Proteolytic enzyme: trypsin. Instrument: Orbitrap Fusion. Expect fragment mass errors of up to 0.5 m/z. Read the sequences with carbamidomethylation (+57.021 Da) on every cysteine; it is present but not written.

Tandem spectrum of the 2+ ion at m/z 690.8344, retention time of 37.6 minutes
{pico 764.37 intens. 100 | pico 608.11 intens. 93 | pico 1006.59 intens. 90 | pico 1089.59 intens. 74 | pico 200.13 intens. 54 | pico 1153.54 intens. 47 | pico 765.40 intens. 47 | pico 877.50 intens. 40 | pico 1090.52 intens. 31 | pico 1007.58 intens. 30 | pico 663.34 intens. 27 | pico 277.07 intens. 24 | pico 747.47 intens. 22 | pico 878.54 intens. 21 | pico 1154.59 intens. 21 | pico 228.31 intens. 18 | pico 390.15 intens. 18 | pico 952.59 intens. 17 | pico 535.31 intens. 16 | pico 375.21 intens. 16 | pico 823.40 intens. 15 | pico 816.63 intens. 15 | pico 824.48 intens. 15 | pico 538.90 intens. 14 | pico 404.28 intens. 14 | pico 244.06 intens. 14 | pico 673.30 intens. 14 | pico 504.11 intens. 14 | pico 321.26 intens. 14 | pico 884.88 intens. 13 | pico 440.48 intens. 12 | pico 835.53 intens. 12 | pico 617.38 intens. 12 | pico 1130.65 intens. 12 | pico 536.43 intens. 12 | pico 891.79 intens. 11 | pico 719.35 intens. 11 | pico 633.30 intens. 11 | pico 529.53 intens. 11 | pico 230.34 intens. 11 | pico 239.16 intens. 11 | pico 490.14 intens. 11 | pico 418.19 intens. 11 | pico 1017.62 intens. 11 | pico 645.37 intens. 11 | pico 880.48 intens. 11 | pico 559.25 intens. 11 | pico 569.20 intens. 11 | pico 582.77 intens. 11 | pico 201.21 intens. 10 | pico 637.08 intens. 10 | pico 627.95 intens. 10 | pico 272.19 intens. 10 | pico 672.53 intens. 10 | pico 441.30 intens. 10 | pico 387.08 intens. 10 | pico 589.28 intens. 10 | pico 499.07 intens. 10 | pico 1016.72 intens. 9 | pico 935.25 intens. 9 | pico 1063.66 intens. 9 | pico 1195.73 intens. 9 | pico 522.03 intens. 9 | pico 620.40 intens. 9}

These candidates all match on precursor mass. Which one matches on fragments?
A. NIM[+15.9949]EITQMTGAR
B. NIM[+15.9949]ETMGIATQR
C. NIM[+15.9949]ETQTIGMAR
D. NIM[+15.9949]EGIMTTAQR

Choice A, NIM[+15.9949]EITQMTGAR.

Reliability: confident, 99%
Explained peaks:
200.13,a2
375.21,b3
404.28,y4
504.11,b4 or y9²⁺
535.31,y5
589.28,a5
617.38,b5
645.37,y6-H2O
663.34,y6
764.37,y7
765.40,y7+i
877.50,y8
878.54,y8+i
1006.59,y9
1007.58,y9+i
1153.54,y10
1154.59,y10+i